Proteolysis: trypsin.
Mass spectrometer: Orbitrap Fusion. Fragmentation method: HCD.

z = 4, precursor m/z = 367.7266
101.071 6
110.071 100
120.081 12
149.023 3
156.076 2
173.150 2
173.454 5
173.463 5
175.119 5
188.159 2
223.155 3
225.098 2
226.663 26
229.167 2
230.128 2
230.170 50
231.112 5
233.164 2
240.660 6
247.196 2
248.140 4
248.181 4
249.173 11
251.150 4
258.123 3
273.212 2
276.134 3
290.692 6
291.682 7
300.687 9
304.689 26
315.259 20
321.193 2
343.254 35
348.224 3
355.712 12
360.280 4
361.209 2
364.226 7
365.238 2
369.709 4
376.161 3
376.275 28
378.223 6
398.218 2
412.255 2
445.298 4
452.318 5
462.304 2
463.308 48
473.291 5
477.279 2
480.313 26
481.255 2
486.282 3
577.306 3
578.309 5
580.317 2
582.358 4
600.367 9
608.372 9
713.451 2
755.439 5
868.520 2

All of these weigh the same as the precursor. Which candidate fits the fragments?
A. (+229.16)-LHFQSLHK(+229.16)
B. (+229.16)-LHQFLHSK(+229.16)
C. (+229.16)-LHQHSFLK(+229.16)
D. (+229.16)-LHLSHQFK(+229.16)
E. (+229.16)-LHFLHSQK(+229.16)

B

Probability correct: 0.99
Matched peaks: 110.071 -> imm H, 230.170 -> tag ion, 463.308 -> y2, 343.254 -> b1, 376.275 -> y1, 304.689 -> b3^2+, 480.313 -> b2, 315.259 -> a1, 120.081 -> imm F, 608.372 -> b3, 300.687 -> y3^2+, 600.367 -> y3, 291.682 -> y3-H2O^2+, 101.071 -> imm Q, 378.223 -> b4^2+, 240.660 -> b2^2+, 755.439 -> b4, 452.318 -> a2, 445.298 -> y2-H2O, 248.140 -> internal QF-CO, 251.150 -> internal LH, 582.358 -> y3-H2O, 369.709 -> b4-NH3^2+, 348.224 -> y4-H2O^2+, 486.282 -> y6-NH3^2+, 276.134 -> internal QF, 223.155 -> y2-H2O^2+, 713.451 -> y4, 225.098 -> internal HS, 462.304 -> b2-H2O, 868.520 -> b5, 398.218 -> internal FLH